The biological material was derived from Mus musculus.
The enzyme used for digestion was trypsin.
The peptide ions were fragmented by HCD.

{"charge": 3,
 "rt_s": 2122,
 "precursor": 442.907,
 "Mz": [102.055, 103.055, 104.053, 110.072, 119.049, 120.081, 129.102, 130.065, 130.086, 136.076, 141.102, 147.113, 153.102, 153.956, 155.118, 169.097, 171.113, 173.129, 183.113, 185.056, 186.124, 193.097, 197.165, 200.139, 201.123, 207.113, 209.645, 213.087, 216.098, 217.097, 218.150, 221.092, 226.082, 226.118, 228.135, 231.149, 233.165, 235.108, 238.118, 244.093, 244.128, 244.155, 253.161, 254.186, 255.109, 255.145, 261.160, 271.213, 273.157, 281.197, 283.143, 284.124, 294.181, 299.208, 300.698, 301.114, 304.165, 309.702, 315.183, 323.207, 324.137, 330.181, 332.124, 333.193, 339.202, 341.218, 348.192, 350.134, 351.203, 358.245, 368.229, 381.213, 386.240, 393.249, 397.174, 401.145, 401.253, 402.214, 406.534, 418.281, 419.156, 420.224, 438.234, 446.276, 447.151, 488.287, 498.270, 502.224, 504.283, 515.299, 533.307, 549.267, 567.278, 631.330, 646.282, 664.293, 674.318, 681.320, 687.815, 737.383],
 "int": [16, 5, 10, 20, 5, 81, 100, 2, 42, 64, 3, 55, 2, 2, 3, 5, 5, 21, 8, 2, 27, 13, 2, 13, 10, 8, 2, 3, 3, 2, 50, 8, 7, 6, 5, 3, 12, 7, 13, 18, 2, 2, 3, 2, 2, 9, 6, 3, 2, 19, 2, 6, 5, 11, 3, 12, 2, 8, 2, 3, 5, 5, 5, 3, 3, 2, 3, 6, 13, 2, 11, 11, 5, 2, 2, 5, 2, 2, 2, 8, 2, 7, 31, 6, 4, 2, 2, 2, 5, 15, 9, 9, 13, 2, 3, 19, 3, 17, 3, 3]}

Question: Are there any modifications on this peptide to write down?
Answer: None to report.

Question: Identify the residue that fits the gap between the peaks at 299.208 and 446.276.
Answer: The gap comes to 147.068. The residue that fits is phenylalanine (F), residue mass 147.068.

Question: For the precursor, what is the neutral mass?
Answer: It is 1325.699 Da, since (m/z − 1.00728) × 3 gives that value.

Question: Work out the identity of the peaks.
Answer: 147.113 y1; 218.150 y2; 381.213 y3; 438.234 y4; 567.278 y5; 681.320 y6; 186.124 b2; 299.208 b3; 446.276 b4; 533.307 b5; 129.102 y1-H2O; 130.086 y1-NH3; 200.139 y2-H2O; 201.123 y2-NH3; 420.224 y4-H2O; 549.267 y5-H2O; 664.293 y6-NH3; 169.097 b2-NH3; 281.197 b3-H2O; 141.102 b3-H2O^2+; 515.299 b5-H2O; 315.183 b6-NH3^2+; 271.213 a3; 418.281 a4; 193.097 internal GY-CO; 207.113 internal FS-CO; 216.098 internal NE-CO; 217.097 internal FS-H2O; 221.092 internal GY; 226.082 internal NE-H2O; 228.135 internal LN; 233.165 internal IF-CO; 235.108 internal FS; 244.093 internal NE; 261.160 internal IF; 301.114 internal NEG; 330.181 internal IFS-H2O; 332.124 internal EGY-H2O; 348.192 internal IFS; 350.134 internal EGY; 102.055 Imm-E; 120.081 Imm-F; 136.076 Imm-Y

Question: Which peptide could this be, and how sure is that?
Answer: GKIFSLNEGYAK
Chance of being right: 99%
Also possible: nothing close

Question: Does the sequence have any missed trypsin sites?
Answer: No cut occurred after K2, so the count is 1.

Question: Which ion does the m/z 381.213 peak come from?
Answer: The ion y3 gives the peak at m/z 381.213; it corresponds to the last 3 residues (YAK), charge 1+.